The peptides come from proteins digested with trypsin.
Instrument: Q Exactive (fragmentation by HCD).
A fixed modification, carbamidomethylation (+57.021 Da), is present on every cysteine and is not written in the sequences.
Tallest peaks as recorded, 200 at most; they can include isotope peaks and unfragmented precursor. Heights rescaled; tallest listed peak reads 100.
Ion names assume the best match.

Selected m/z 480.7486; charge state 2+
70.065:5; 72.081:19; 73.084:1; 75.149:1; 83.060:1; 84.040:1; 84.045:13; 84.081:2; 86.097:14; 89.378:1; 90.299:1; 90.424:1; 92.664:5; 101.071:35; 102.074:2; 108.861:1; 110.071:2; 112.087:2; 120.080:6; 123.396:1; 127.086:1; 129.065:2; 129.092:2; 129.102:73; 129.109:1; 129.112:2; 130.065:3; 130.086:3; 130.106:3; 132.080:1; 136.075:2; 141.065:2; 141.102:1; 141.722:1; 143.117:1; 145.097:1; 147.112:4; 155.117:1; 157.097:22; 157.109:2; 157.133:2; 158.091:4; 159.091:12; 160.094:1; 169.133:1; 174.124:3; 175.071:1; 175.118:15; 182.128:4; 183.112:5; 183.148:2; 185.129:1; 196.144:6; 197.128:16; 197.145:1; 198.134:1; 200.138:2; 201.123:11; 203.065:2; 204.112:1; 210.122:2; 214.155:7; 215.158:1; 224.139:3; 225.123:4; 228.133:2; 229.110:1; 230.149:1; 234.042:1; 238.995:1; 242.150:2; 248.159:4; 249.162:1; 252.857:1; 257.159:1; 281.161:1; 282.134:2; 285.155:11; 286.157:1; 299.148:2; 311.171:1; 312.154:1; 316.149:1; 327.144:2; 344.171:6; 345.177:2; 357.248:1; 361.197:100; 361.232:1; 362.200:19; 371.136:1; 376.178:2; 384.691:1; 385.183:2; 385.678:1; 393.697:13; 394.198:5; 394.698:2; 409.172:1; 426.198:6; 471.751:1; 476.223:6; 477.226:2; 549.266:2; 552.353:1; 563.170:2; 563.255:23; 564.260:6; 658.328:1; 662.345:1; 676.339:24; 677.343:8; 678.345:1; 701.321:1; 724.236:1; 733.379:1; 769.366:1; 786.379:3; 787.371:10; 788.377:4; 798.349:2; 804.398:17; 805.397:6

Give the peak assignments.
175.118: y1 +R, 361.197: y2 +W, 476.223: y3 +D, 563.255: y4 +S, 282.134: y4²⁺, 676.339: y5 +L, 804.398: y6 +Q, 157.097: b2 +GV, 285.155: b3 +Q, 786.379: b7, 157.109: y1-H2O, 158.091: y1-NH3, 344.171: y2-NH3, 658.328: y5-H2O, 787.371: y6-NH3, 393.697: y6-H2O²⁺, 129.102: a2, 257.159: a3, 175.071: internal SD-CO, 183.112: internal LS-H2O, 200.138: internal VQ-CO, 201.123: internal LS, 203.065: internal SD, 214.155: internal QL-CO, 228.133: internal VQ, 242.150: internal QL, 316.149: internal LSD, 72.081: immonium V, 84.045: immonium Q-NH3, 86.097: immonium L/I, 101.071: immonium Q, 112.087: immonium R-NH3, 129.112: immonium R, 159.091: immonium W, 73.084: immonium V+i, 102.074: immonium Q+i, 160.094: immonium W+i, 215.158: internal QL-CO+i, 286.157: b3+i, 345.177: y2-NH3+i, 362.200: y2+i, 394.198: y6-H2O²⁺+i, 394.698: y6-H2O²⁺+2i, 477.226: y3+i, 564.260: y4+i, 677.343: y5+i, 678.345: y5+2i, 788.377: y6-NH3+i, 805.397: y6+i

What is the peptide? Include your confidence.
GVQLSDWR
Estimated probability: 0.99

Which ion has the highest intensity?
That's y2 at m/z 361.197, in other words the last 2 residues (WR), charge 1+.

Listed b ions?
b2, b3 and b7.

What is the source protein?
Mucin-5B (MUC5B, Q9HC84), residues 677 to 684.